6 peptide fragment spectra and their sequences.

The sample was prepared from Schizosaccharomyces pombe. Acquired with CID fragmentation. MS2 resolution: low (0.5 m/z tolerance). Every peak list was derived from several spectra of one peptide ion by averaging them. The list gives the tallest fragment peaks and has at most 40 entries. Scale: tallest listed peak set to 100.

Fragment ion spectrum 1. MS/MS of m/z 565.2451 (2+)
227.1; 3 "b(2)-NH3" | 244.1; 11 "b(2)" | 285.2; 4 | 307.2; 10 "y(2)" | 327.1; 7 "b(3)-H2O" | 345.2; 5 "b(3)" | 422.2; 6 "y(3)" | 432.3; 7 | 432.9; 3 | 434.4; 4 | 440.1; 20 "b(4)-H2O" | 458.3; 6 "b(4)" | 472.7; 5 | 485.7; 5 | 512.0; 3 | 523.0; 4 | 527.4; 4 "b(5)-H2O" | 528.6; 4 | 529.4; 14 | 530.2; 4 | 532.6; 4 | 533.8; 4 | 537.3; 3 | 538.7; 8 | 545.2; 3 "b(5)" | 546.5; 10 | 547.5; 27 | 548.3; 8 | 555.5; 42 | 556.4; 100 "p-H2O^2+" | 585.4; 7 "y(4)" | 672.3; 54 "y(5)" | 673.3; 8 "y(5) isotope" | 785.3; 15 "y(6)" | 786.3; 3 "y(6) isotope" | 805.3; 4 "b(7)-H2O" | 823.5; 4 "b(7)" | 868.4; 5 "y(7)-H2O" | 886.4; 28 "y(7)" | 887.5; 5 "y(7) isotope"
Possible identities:
1. DQTISYDC[Carbamidomethyl]K, firm, 99%

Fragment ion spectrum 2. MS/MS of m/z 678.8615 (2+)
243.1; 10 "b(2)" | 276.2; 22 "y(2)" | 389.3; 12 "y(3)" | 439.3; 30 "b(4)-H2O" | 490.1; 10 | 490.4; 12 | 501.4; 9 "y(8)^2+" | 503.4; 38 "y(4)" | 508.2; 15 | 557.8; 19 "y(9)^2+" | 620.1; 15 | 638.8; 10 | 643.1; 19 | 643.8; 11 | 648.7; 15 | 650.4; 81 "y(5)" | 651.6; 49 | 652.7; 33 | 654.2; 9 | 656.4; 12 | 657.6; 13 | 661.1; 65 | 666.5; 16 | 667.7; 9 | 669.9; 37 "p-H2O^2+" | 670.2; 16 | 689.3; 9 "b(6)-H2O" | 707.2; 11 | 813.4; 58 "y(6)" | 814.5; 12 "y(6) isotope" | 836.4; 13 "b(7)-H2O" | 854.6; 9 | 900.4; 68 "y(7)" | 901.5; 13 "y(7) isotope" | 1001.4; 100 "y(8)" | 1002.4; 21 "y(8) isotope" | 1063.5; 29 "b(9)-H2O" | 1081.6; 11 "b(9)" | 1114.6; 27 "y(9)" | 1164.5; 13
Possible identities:
1. ELITSYFNLTR, firm, 99%

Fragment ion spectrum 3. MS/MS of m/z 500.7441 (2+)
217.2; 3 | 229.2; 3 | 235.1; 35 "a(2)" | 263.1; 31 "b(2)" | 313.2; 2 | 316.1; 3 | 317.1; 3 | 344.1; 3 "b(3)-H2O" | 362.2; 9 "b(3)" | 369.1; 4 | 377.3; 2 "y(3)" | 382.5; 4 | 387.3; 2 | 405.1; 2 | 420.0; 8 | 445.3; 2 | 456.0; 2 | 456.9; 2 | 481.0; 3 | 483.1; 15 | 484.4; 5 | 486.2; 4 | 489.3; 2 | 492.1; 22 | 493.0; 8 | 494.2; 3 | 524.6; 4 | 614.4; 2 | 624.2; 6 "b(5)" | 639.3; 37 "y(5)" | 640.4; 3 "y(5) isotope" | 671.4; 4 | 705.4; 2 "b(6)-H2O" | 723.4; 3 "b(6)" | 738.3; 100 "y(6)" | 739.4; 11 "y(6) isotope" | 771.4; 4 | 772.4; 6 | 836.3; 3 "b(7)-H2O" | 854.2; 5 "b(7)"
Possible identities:
1. DFVDFVMK, firm, 99%

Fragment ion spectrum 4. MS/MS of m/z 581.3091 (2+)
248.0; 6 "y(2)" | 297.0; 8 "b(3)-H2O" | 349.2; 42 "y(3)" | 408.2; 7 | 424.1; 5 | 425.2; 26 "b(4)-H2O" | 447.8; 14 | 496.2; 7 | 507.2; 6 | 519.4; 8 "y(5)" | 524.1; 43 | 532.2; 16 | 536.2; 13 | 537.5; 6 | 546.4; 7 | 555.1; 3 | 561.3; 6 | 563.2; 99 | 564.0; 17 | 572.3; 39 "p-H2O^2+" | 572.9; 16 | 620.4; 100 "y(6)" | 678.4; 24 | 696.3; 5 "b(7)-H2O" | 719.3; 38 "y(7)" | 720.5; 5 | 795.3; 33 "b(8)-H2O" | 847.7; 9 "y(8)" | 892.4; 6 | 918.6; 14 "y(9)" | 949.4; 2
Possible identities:
1. ENAQVTAVTTK, firm, 99%

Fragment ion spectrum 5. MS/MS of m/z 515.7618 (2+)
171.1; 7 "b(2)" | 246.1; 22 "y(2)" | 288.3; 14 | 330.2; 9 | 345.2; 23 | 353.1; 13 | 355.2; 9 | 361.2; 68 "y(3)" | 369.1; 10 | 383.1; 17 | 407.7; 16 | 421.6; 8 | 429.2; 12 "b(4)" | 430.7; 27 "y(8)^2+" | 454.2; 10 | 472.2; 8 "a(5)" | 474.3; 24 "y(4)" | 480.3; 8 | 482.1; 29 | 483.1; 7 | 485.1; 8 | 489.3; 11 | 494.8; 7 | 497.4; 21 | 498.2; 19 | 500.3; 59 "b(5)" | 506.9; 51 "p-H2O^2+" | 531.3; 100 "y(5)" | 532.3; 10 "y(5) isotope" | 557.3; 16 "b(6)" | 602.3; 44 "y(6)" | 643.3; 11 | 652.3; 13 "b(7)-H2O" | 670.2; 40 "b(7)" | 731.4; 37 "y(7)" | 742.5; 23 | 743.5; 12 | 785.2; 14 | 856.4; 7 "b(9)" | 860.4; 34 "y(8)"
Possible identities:
1. GIEEAGIDAR, firm, 99%

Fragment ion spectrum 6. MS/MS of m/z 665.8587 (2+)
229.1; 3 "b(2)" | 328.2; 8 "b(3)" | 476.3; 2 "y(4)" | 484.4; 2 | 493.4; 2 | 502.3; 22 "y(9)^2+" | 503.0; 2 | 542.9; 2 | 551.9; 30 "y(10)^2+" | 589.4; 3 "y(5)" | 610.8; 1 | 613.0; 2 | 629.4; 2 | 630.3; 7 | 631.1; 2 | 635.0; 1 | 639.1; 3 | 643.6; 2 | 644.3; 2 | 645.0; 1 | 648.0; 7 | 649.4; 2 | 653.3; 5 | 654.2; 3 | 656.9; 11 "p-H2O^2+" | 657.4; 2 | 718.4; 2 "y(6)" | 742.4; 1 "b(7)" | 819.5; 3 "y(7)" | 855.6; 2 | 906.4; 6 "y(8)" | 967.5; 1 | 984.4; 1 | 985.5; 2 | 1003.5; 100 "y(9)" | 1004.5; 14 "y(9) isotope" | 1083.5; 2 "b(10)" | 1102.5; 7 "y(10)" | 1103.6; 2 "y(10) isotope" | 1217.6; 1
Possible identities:
1. IDVPSTEIEVTK, firm, 99%